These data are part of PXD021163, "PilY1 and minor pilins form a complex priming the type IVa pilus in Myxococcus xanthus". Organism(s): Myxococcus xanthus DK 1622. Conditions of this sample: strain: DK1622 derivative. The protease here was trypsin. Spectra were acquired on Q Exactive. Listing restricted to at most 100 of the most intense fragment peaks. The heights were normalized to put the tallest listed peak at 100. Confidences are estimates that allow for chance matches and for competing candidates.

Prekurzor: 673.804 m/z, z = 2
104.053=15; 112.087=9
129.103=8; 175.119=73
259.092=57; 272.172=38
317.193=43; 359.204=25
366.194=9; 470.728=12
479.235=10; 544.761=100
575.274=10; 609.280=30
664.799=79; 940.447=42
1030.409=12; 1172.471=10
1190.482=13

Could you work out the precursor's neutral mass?
Take the m/z, subtract 1.00728, multiply what remains by 2, and you get 1345.593 Da.

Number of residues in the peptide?
The peptide is 11 residues long.

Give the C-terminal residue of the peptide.
R, arginine.

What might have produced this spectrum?
EEMPEREEAAR
Assignment confidence: 99%

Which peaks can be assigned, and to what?
Imm-M	104.053
Imm-R-NH3	112.087
y1	175.119
b2	259.092
y3	317.193
y6^2	366.194
y8-NH3^2	470.728
y8^2	479.235
y9^2	544.761
y5	575.274
y10^2	609.280
prec-H2O^2	664.799
y8-NH3	940.447
b8	1030.409
b10	1172.471

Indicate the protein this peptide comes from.
Lipoprotein (MXAN_5848, Q1D038), residues 173 to 183.